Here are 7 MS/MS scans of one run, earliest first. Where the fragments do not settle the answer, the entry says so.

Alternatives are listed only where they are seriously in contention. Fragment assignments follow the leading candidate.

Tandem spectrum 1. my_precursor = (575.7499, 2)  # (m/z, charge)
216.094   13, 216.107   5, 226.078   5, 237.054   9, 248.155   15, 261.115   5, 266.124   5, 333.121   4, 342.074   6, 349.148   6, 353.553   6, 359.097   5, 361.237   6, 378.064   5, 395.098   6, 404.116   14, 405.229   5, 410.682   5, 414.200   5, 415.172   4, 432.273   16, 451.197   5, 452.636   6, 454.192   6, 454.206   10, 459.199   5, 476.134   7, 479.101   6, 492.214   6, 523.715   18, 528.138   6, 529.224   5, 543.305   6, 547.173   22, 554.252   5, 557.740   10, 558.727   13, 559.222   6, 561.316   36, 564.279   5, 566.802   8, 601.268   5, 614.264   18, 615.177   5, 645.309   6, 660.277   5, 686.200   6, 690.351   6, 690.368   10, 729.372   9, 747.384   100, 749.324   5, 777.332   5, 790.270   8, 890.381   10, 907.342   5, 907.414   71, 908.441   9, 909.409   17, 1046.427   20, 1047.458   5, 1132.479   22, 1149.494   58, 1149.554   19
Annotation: y2 (248.155), y3 (361.237), y4 (432.273), y5 (561.316), y6 (690.368), y7 (747.384), y8 (907.414), y8²⁺ (454.206), b3 (404.116), b7 (790.270), y5-H2O (543.305), y7-H2O (729.372), y8-NH3 (890.381), b2-H2O (226.078), a2 (216.094)
Match: NEC[Carbamidomethyl]GEEALTK [99%]

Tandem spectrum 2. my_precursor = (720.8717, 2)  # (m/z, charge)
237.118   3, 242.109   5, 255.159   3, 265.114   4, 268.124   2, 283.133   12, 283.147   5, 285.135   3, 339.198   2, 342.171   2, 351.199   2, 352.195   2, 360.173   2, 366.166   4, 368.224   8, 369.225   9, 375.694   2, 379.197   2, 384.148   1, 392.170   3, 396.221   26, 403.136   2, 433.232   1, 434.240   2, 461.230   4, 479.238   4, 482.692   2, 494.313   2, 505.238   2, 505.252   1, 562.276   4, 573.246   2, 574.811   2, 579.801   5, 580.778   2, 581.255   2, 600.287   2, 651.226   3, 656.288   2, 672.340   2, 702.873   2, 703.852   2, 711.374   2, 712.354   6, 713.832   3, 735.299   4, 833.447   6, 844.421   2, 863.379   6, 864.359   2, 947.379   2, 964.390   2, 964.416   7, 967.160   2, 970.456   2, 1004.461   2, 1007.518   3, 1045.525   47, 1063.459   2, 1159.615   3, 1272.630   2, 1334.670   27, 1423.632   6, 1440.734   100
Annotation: y4 (434.240), y8 (833.447), y10 (1045.525), y11²⁺ (579.801), y12 (1272.630), y13²⁺ (672.340), b3 (283.133), b4 (396.221), b10 (1007.518), b4-NH3 (379.197), precursor-NH3²⁺ (712.354), precursor (1440.734)
Match: PANIPDTNAISATR [85%]

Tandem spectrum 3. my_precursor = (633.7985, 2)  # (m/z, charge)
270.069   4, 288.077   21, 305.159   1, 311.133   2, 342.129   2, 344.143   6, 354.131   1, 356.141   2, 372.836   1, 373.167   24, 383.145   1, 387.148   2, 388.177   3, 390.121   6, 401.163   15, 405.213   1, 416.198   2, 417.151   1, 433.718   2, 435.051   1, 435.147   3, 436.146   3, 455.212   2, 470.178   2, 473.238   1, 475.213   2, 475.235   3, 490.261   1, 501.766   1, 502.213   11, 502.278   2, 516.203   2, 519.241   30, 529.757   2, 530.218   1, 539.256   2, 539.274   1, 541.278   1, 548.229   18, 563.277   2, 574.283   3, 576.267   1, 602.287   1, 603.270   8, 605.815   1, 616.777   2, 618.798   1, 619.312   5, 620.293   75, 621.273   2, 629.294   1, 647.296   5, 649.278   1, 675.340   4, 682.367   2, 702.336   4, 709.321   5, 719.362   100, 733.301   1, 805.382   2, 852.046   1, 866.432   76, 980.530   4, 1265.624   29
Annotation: y4 (519.241), y5 (620.293), y6 (719.362), y7 (866.432), y7²⁺ (433.718), y8²⁺ (490.261), b3 (288.077), b4 (401.163), b5 (548.229), b6 (647.296), y3-NH3 (388.177), y5-H2O (602.287), y5-NH3 (603.270), y6-NH3 (702.336), y9-NH3²⁺ (539.256), b3-H2O (270.069), b5-H2O (530.218), b6-H2O (629.294), a4 (373.167), DDL internal (344.143)
Match: GDDLFVTNTER [99%]

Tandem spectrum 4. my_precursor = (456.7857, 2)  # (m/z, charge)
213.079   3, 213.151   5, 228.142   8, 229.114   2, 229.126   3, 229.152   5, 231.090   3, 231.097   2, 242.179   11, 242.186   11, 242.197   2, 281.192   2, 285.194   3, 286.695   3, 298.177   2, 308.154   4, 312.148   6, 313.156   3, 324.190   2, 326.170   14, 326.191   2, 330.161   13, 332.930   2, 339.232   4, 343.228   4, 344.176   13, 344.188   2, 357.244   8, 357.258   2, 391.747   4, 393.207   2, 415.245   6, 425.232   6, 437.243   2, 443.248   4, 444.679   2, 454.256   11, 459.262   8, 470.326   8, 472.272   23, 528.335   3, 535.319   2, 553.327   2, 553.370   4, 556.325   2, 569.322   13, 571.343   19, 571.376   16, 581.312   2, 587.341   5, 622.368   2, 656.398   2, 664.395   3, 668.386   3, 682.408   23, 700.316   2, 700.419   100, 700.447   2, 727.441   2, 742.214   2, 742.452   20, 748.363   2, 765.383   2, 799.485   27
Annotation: y2 (229.152), y3 (357.244), y4 (470.326), y5 (571.376), y6 (700.419), y7 (799.485), b4 (443.248), b5 (556.325), y5-H2O (553.370), y6-H2O (682.408), b3-H2O (324.190), b4-H2O (425.232), a5 (528.335), VE internal (229.114), LK internal (242.186), ETL-H2O internal (326.170), VET internal (330.161), TLK internal (343.228), ETL internal (344.176), ETLK internal (472.272)
Match: LVETLKPL [99%]

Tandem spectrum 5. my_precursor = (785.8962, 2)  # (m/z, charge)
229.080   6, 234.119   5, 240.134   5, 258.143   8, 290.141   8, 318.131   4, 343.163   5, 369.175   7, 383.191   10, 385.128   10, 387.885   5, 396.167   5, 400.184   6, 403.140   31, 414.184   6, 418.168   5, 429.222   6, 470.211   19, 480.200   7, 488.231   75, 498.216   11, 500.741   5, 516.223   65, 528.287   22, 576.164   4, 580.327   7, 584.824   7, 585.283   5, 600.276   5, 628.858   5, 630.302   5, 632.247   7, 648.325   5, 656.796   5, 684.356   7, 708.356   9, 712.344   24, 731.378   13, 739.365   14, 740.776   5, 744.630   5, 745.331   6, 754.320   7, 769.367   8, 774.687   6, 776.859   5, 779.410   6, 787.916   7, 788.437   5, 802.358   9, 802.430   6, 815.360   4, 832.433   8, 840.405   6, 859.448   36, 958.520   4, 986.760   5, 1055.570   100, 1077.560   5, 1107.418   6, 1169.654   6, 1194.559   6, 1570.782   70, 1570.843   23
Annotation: y7 (731.378), y8 (802.430), y9 (859.448), y10 (958.520), y11 (1055.570), y11²⁺ (528.287), y12²⁺ (584.824), b4 (403.140), b5 (516.223), b7 (712.344), b8 (769.367), b9 (840.405), b4-H2O (385.128), b5-H2O (498.216), a3 (318.131), a5 (488.231), a7 (684.356), precursor (1570.782)
Match: SEEGLPVGAGLEDLGK [90%]

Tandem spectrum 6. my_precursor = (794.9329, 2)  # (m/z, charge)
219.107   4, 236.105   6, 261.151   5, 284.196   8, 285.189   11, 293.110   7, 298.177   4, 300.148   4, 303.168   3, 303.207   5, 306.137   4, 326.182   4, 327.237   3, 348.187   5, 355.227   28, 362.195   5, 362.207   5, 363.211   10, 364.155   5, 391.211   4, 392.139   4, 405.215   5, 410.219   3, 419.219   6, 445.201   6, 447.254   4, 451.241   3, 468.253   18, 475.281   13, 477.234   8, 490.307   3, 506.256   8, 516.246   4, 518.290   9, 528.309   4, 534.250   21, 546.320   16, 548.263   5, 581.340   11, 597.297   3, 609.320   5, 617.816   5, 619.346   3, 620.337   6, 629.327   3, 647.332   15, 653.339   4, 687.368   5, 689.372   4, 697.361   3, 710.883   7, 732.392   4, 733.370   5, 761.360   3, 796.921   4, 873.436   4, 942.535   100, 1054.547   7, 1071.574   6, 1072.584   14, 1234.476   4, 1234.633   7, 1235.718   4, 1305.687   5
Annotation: y4 (362.207), y5 (475.281), y6 (546.320), y7 (732.392), y9 (942.535), y10 (1071.574), y11 (1234.633), y11²⁺ (617.816), y12 (1305.687), y12²⁺ (653.339), b3 (284.196), b4 (355.227), b5 (518.290), b6 (647.332), y6-H2O (528.309), y10-NH3 (1054.547), y11-NH3²⁺ (609.320), b6-H2O (629.327), a4 (327.237), YE internal (293.110), IAY internal (348.187), VIAY internal (447.254), PIWA internal (468.253), PIWAI internal (581.340)
Match: AVIAYEPIWAIGTGK [99%]

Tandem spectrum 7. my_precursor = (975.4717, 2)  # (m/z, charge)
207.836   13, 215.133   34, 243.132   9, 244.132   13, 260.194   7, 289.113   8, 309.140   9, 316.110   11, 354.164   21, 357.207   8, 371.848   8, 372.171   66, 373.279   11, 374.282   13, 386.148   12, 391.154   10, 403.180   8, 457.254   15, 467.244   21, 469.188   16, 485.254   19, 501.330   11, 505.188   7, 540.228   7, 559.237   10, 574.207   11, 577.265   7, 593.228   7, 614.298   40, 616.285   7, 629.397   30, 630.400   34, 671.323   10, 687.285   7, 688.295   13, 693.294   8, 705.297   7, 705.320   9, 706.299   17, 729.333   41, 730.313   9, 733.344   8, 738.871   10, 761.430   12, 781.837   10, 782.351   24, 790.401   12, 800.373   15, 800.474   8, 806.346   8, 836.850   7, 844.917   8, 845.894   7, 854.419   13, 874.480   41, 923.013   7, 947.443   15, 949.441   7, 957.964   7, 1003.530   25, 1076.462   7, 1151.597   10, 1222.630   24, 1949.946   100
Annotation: no assignments
Match: no confident match

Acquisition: Peptides were produced with trypsin as the protease.